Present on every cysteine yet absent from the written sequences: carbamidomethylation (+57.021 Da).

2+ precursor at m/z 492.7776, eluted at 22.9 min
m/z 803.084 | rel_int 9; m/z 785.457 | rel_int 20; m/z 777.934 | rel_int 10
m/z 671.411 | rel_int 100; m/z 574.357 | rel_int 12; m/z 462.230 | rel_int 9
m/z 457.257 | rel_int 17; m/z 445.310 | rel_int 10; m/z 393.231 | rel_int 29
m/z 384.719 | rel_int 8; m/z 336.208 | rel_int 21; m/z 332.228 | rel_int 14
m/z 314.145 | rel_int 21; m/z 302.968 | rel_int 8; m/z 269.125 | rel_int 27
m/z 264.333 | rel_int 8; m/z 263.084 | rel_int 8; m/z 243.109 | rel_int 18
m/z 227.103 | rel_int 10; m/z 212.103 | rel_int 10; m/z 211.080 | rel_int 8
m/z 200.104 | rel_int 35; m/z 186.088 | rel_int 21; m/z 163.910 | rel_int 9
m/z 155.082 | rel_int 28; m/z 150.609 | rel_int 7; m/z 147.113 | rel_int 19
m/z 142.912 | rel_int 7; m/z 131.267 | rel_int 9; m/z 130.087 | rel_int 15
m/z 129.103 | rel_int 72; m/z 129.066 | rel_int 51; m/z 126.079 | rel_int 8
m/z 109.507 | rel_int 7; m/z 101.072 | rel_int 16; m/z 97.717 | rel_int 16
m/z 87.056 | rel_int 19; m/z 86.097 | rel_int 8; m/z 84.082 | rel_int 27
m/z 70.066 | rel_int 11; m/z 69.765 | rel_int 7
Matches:
#1 AGANPEIGKK (confidence 0.99)
Modified residues: none
Formula: C42H73N13O14
Theoretical neutral mass: 983.5400 Da
Error: +0.7 ppm
Explained intensity: 76%
Bond coverage: 8 of 9
Measured neutral mass: 983.541 Da
Order not shown by the fragments: G8-K9
Labelled peaks: immonium P (70.066); immonium K-NH3 (84.082); immonium L/I (86.097); immonium N (87.056); a2 (101.072); b2 (129.066); y1-H2O (129.103); y1-NH3 (130.087); y1 (147.113); int AN (186.088); b3 (200.104); int NP (212.103); int PE (227.103); int GAN (243.109); b4 (314.145); y3 (332.228); y6²⁺ (336.208); y7-NH3²⁺ (384.719); y7²⁺ (393.231); y4 (445.310); y9²⁺ (457.257); y5 (574.357); y6 (671.411); y7 (785.457)

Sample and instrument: Sample organism: Staphylococcus aureus. Sample conditions: material: cytoplasmic proteins; method: label-free nanoLC-MS/MS. Cleavage enzyme: trypsin.